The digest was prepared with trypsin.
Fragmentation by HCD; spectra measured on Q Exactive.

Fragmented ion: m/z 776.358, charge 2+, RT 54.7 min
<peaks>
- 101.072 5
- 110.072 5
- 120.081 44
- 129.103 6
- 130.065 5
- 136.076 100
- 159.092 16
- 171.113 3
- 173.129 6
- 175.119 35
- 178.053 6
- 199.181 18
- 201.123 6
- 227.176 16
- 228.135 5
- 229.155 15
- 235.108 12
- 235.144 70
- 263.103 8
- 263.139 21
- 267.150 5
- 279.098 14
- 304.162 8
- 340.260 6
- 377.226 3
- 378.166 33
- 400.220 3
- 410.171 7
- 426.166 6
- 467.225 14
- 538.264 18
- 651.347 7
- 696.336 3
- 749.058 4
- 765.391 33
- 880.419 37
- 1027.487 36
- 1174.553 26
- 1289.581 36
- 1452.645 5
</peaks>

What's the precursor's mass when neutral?
Multiplying (m/z − 1.00728) by 2 gives a neutral mass of 1550.701 Da.

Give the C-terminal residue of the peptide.
R = arginine.

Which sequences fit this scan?
VYDFFDNLAYER
Certainty: confident

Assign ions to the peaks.
120.081 F immonium
136.076 Y immonium
175.119 y1
228.135 internal-NL
235.108 internal-AY
235.144 a2
263.103 internal-DF
263.139 b2
279.098 internal-YD
304.162 y2
378.166 b3
410.171 internal-DFF
426.166 internal-YDF
467.225 y3
538.264 y4
651.347 y5
765.391 y6
880.419 y7
1027.487 y8
1174.553 y9
1289.581 y10
1452.645 y11

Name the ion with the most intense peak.
m/z: 136.076 | Ion: Y immonium | Description: the immonium ion of tyrosine

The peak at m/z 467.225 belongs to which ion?
The peak at m/z 467.225 comes from y3, that is, the last 3 residues (YER), charge 1+.

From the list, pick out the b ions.
b2 and b3.